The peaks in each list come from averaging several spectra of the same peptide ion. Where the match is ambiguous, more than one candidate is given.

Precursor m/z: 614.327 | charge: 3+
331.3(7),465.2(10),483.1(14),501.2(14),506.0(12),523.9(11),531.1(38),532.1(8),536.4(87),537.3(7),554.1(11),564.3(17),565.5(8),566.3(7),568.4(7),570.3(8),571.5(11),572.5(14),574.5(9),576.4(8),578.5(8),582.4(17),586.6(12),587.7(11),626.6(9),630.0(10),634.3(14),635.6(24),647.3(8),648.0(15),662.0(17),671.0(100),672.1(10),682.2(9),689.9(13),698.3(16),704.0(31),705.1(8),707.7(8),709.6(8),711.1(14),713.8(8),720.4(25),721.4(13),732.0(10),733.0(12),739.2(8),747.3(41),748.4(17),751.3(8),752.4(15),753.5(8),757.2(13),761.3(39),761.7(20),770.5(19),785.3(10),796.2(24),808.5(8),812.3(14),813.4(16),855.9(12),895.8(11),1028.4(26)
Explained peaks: {"634.3": "y5", "747.3": "y6", "536.4": "y10²⁺", "635.6": "y12²⁺", "671.0": "y13²⁺", "720.4": "y14²⁺", "501.2": "b5", "572.5": "b6", "770.5": "b8", "733.0": "b15²⁺", "752.4": "b8-H2O", "748.4": "y6 isotope", "753.5": "b8-H2O isotope"}
Suggested sequence: LSNSVAPTPGGILQETEK [0.90]
Molecular formula: C79H133N21O29 | Calculated mass: 1839.9578 Da | Bonds covered: 7 of 17 | Protein match: Heme A synthase-mitochondrial ferredoxin fusion protein (etp1, Q10361) | Protein positions: 75-92 | Residues the ladder does not order: L1-S4, P7-T8, P9-I12, Q14-E15, T16-K18

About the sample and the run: Organism: Schizosaccharomyces pombe. The spectra were recorded with CID fragmentation. Fragments were measured at unit resolution, so match them within 0.5 m/z.